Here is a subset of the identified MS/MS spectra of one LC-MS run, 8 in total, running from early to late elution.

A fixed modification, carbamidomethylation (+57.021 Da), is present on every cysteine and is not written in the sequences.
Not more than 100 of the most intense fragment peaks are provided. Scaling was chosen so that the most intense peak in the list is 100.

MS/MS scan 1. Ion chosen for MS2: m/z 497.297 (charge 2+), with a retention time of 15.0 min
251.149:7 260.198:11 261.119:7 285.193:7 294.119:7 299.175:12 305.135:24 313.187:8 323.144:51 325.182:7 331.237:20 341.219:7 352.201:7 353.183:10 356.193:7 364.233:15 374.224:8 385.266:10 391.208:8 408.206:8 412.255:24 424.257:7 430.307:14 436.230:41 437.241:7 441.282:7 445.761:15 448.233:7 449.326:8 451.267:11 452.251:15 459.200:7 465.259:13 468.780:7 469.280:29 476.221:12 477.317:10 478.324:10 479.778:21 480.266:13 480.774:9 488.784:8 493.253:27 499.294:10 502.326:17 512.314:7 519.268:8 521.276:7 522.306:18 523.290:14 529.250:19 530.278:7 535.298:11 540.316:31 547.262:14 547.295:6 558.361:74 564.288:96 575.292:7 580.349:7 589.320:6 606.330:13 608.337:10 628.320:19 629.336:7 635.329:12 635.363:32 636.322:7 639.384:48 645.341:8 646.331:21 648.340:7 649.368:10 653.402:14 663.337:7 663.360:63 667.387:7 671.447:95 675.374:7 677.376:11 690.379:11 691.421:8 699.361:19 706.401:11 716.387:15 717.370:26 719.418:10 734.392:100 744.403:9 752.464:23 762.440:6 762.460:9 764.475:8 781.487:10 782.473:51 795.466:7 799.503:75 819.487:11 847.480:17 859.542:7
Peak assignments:
y2: 260.20
y3: 331.24
y4: 430.31
y6: 558.36
y7: 671.45
y8: 799.50
y9 2+: 468.78
b3: 323.14
b4: 436.23
b5: 493.25
b6: 564.29
b7: 663.36
b8: 734.39
b9: 847.48
y8-NH3: 782.47
b3-H2O: 305.14
b5-NH3: 476.22
b6-NH3: 547.26
b7-H2O: 645.34
b7-NH3: 646.33
b8-H2O: 716.39
b8-NH3: 717.37
a5: 465.26
a7: 635.36
a8: 706.40
a9: 819.49
precursor-NH3 2+: 488.78
internal-LGAV: 341.22
Likeliest peptide: GHQLGAVAIK
Match confidence: confident
Mods: none
Neutral mass: 992.579 Da
Residues whose order the peaks leave open: none

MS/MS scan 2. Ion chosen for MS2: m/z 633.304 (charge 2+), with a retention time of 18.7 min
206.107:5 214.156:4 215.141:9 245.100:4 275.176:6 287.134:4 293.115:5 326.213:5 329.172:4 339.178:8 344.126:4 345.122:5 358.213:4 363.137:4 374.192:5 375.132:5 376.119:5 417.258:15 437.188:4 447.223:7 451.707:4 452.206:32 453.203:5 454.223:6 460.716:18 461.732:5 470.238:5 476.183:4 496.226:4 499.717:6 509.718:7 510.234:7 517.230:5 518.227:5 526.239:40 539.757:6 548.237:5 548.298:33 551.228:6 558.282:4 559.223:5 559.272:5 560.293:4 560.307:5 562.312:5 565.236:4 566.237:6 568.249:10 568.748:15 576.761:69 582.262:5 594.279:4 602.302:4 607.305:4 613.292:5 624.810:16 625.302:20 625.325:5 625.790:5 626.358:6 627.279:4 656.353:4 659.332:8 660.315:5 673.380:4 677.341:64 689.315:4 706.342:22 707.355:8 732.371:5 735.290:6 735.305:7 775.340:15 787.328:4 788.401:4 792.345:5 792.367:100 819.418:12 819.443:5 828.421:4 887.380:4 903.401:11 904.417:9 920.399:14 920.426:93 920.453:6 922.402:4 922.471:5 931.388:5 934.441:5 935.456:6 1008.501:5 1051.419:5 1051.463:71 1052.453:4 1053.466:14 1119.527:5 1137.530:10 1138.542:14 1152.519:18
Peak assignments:
y3: 417.26
y4: 548.30
y5: 677.34
y5 2+: 339.18
y6: 792.37
y7: 920.43
y7 2+: 460.72
y8: 1051.46
y8 2+: 526.24
y9: 1152.52
y9 2+: 576.76
b2: 215.14
y5-H2O: 659.33
y5-NH3: 660.32
y6-NH3: 775.34
y7-NH3: 903.40
y7-H2O 2+: 451.71
y7-NH3 2+: 452.21
y8-H2O 2+: 517.23
y9-NH3 2+: 568.25
internal-MQD: 375.13
internal-DEM: 376.12
internal-TMQD: 476.18
Likeliest peptide: LTMQDEMNKR
Match confidence: confident
Mods: none
Neutral mass: 1264.593 Da
Residues whose order the peaks leave open: N8-R10

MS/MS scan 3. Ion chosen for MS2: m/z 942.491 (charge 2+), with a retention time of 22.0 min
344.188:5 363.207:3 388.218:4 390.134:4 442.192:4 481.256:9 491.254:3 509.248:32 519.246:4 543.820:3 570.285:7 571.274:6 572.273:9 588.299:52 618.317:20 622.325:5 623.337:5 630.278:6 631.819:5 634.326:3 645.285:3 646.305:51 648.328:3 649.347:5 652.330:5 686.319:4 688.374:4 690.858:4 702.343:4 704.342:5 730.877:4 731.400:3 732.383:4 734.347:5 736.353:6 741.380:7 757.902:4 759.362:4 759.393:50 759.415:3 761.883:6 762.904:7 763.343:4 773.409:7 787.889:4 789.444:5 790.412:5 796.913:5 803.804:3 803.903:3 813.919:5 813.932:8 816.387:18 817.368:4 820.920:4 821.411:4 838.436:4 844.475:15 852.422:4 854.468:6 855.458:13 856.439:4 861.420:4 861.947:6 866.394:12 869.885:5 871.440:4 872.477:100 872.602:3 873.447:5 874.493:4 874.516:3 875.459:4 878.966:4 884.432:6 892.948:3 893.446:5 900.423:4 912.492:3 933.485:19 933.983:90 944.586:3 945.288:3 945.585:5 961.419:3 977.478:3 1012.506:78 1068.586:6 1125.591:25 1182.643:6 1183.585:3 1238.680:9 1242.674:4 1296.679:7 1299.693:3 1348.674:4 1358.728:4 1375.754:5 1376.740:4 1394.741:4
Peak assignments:
y4: 491.25
y5: 588.30
y6: 702.34
y7: 816.39
y9: 1012.51
y10: 1125.59
y11: 1238.68
y12: 1375.75
y12 2+: 688.37
y14 2+: 813.92
y16 2+: 892.95
b5: 509.25
b6: 646.31
b7: 759.39
b8: 872.48
b10: 1068.59
b11: 1182.64
b12: 1296.68
b14 2+: 761.88
y3-H2O: 344.19
y5-H2O: 570.29
y5-NH3: 571.27
y12-NH3: 1358.73
y16-NH3 2+: 884.43
b7-H2O: 741.38
b8-H2O: 854.47
b8-NH3: 855.46
b15-NH3 2+: 803.90
a5: 481.26
a7: 731.40
a8: 844.48
precursor-H2O 2+: 933.49
precursor-NH3 2+: 933.98
internal-NPET: 442.19
y16 2+ isotope: 893.45
Likeliest peptide: VGTNHHLIPVNNPETNK
Match confidence: confident
Mods: none
Neutral mass: 1882.967 Da
Residues whose order the peaks leave open: G2-T3, N4-H5, P9-V10, T15-K17

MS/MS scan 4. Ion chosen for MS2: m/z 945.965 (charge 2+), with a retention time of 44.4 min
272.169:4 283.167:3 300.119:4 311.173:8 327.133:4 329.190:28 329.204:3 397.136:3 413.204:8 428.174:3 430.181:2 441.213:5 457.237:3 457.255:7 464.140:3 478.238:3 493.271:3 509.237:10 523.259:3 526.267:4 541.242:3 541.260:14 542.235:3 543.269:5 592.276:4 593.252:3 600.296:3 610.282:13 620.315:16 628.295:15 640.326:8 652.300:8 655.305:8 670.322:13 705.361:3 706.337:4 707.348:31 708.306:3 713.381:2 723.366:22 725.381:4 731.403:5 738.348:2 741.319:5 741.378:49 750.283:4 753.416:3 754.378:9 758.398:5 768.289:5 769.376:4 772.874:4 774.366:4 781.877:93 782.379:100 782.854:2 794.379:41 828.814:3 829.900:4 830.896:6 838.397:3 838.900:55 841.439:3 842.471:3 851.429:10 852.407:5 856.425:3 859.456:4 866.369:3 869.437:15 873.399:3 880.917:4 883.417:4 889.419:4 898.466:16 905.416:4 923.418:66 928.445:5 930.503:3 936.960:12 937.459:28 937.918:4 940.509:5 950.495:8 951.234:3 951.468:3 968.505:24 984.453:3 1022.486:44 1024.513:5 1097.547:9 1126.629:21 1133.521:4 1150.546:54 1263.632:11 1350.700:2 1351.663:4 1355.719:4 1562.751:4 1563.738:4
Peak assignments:
y2: 272.17
y3: 329.19
y4: 457.26
y5: 620.32
y6: 707.35
y7: 794.38
y8: 923.42
y9: 1022.49
y10: 1150.55
y11: 1263.63
y14 2+: 781.88
y15 2+: 838.90
y16 2+: 889.42
b5: 541.26
b6: 628.30
b7: 741.38
b8: 869.44
b9: 968.51
b10: 1097.55
b14: 1562.75
y8-H2O: 905.42
y10-NH3: 1133.52
y14-H2O 2+: 772.87
y15-H2O 2+: 829.90
y16-NH3 2+: 880.92
b3-H2O: 311.17
b6-H2O: 610.28
b7-H2O: 723.37
b8-H2O: 851.43
b8-NH3: 852.41
b9-H2O: 950.50
b9-NH3: 951.47
a6: 600.30
a7: 713.38
a8: 841.44
a9: 940.51
precursor-H2O 2+: 936.96
precursor-NH3 2+: 937.46
internal-PDS: 300.12
internal-PDSI: 413.20
internal-TNPD: 428.17
internal-PDSIQV: 640.33
y14 2+ isotope: 782.38
Likeliest peptide: LTNPDSIQVESSYQGPR
Match confidence: confident
Mods: none
Protein: Serine/threonine-protein phosphatase with EF-hands (XAT740_LOCUS745, A0A813PLV4)
Neutral mass: 1889.915 Da
Residues whose order the peaks leave open: P4-D5, P16-R17

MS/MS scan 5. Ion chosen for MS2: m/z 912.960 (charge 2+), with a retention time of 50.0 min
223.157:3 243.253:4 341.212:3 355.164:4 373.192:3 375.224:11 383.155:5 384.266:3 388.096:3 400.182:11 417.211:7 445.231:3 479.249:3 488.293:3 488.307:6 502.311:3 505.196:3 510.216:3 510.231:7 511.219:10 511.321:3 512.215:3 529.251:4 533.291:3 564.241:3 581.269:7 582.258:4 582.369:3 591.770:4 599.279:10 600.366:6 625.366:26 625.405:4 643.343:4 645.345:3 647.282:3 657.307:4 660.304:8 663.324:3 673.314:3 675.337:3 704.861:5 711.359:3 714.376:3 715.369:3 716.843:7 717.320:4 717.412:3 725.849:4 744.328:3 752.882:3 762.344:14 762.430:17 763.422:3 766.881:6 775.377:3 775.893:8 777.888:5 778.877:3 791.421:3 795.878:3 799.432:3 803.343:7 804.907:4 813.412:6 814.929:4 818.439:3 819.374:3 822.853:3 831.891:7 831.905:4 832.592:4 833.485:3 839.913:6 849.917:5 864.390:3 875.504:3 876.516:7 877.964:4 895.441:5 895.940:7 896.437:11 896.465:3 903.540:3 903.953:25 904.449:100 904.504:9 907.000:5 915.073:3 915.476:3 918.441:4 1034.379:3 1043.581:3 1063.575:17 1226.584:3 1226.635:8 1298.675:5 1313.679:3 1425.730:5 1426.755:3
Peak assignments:
y3: 375.22
y4: 488.31
y5: 625.37
y6: 762.43
y7: 875.50
y9: 1063.58
y10: 1226.64
y12: 1425.73
y13 2+: 777.89
y14 2+: 813.41
b4: 400.18
b6: 599.28
b7: 762.34
b8: 819.37
b13 2+: 725.85
b14 2+: 775.38
b15 2+: 839.91
y12-NH3 2+: 704.86
y14-NH3 2+: 804.91
b4-NH3: 383.16
b5-H2O: 510.23
b5-NH3: 511.22
b6-H2O: 581.27
b6-NH3: 582.26
b7-H2O: 744.33
b11-H2O 2+: 591.77
b12-H2O 2+: 660.30
b13-H2O 2+: 716.84
b14-NH3 2+: 766.88
precursor-H2O 2+: 903.95
precursor-NH3 2+: 904.45
Likeliest peptide: QAAEQAYGMLHHLVEK
Match confidence: confident
Mods: none
Neutral mass: 1823.905 Da
Residues whose order the peaks leave open: Q1-A2, Q5-A6

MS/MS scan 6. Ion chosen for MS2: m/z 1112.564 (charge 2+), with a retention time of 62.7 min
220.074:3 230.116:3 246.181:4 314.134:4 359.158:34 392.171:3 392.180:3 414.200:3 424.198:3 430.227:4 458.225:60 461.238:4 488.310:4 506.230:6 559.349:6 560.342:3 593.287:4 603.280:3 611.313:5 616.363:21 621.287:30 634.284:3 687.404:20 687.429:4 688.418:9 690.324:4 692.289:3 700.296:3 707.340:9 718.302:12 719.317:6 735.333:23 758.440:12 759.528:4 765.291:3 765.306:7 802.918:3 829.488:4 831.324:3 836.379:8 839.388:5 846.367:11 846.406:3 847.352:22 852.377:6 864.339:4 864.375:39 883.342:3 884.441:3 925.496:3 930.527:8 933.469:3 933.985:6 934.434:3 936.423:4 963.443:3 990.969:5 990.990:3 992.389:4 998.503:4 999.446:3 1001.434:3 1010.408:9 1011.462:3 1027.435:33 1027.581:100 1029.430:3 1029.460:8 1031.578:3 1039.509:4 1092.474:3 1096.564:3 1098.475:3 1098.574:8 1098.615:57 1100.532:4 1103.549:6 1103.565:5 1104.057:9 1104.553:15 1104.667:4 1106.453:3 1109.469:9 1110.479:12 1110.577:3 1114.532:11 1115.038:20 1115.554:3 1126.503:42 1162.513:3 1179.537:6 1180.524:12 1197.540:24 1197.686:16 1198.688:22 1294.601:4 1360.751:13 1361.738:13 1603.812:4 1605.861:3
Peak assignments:
y2: 246.18
y4: 488.31
y5: 559.35
y6: 616.36
y7: 687.40
y8: 758.44
y9: 829.49
y10: 930.53
y11: 1027.58
y12: 1098.62
y13: 1197.69
y14: 1360.75
y16: 1603.81
b2: 230.12
b3: 359.16
b4: 458.23
b5: 621.29
b6: 735.33
b7: 864.38
b8: 1027.44
b9: 1126.50
b10: 1197.54
b11: 1294.60
b5-H2O: 603.28
b6-NH3: 718.30
b7-H2O: 846.37
b7-NH3: 847.35
b8-NH3: 1010.41
b9-NH3: 1109.47
b10-H2O: 1179.54
b10-NH3: 1180.52
a4: 430.23
a6: 707.34
a7: 836.38
a8: 999.45
precursor-H2O 2+: 1103.55
precursor-NH3 2+: 1104.06
internal-EVY: 392.18
precursor-NH3 2+ isotope: 1104.55
y13 isotope: 1198.69
Likeliest peptide: TQEVYNEYVAPTAAAGAEIVK
Match confidence: confident
Mods: none
Neutral mass: 2223.113 Da
Residues whose order the peaks leave open: T1-Q2, E18-I19, V20-K21

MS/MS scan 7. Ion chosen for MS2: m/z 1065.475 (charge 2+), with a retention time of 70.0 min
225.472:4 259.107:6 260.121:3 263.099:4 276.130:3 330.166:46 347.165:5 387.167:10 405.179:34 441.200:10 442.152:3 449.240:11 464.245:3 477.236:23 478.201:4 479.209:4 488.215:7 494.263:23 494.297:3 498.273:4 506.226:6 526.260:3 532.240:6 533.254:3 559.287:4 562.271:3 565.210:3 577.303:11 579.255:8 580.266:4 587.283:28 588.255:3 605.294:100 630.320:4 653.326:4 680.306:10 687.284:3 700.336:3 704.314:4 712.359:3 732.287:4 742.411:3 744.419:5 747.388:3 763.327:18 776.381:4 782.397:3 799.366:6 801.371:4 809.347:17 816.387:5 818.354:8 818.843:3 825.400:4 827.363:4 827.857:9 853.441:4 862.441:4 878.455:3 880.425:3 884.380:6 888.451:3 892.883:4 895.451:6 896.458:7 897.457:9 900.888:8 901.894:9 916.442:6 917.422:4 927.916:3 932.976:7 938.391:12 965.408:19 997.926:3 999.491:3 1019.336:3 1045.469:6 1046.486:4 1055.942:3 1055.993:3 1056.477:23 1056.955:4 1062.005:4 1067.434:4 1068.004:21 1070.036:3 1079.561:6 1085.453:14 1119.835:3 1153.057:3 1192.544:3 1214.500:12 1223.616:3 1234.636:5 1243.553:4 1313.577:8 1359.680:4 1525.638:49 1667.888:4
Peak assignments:
y3: 347.17
y4: 478.20
y5: 579.26
y6: 680.31
y7: 809.35
y8: 938.39
y9: 1085.45
y10: 1214.50
y11: 1313.58
y13: 1525.64
y13 2+: 763.33
y14 2+: 827.36
y15 2+: 900.89
y16 2+: 965.41
b3: 330.17
b4: 477.24
b5: 605.29
b8: 916.44
b9: 1045.47
b10: 1192.54
y9-H2O: 1067.43
y14-H2O 2+: 818.35
y14-NH3 2+: 818.84
b5-H2O: 587.28
b5-NH3: 588.26
b7-H2O: 799.37
a4: 449.24
a8: 888.45
precursor-H2O 2+: 1056.48
precursor-NH3 2+: 1056.96
internal-EFQ-H2O: 387.17
internal-EFQ: 405.18
internal-PDVE: 441.20
internal-FQPD: 488.22
Likeliest peptide: TVEFQPDVEFEETTMDGR
Match confidence: confident
Mods: none
Neutral mass: 2128.935 Da
Residues whose order the peaks leave open: T1-V2, P6-D7, D16-R18

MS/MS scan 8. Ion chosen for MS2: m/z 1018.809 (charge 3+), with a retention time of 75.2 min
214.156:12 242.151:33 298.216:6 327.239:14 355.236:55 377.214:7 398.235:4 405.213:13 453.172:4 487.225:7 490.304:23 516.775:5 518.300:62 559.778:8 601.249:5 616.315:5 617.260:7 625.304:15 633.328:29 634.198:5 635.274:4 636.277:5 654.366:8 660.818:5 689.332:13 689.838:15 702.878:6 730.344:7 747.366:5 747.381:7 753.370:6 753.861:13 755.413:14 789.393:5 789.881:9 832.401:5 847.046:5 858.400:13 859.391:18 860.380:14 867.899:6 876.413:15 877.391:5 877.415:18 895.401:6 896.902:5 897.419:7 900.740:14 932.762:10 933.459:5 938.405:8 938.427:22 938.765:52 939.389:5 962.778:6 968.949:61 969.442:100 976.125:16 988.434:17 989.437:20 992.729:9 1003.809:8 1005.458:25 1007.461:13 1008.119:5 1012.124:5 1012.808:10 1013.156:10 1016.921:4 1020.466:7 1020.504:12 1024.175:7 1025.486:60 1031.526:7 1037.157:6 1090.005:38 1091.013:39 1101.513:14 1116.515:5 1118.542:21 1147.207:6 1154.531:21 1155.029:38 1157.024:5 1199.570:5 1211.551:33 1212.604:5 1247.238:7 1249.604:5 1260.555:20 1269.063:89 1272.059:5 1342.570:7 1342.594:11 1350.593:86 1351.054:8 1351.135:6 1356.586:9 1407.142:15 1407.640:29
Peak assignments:
y5: 654.37
y6: 755.41
y8: 1031.53
y9 2+: 559.78
y10: 1249.60
y10 2+: 625.30
y11 2+: 660.82
y12 2+: 689.33
y13 2+: 753.37
y15 2+: 832.40
y16 2+: 896.90
y18 2+: 968.95
y19 2+: 1025.49
y20 2+: 1090.01
y21 2+: 1154.53
y22 2+: 1211.55
y23 2+: 1269.06
y24 2+: 1350.59
y25 2+: 1407.14
y25 3+: 938.43
y26 3+: 976.13
b3: 242.15
b4: 355.24
b5: 518.30
b6: 633.33
b7: 747.37
b8: 876.41
b9: 1005.46
b10: 1118.54
y23-NH3 2+: 1260.56
b7-NH3: 730.34
b8-H2O: 858.40
b8-NH3: 859.39
b9-NH3: 988.43
b10-NH3: 1101.51
a3: 214.16
a4: 327.24
a5: 490.30
precursor-H2O 3+: 1012.81
y12 2+ isotope: 689.84
y25 3+ isotope: 938.77
y18 2+ isotope: 969.44
b9-NH3 isotope: 989.44
y21 2+ isotope: 1155.03
y25 2+ isotope: 1407.64
Likeliest peptide: GALLYDNEEIGSESAQGAMSEFTQHTLR
Match confidence: confident
Mods: none
Neutral mass: 3053.405 Da
Residues whose order the peaks leave open: G1-A2, G11-S12, S14-A15, E21-F22, Q24-R28

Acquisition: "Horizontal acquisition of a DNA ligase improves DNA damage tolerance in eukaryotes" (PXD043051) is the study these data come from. The sample was sourced from Adineta vaga. Recorded for this sample: material: whole animal soluble protein extract. enzyme=trypsin. Data were collected on timsTOF Pro.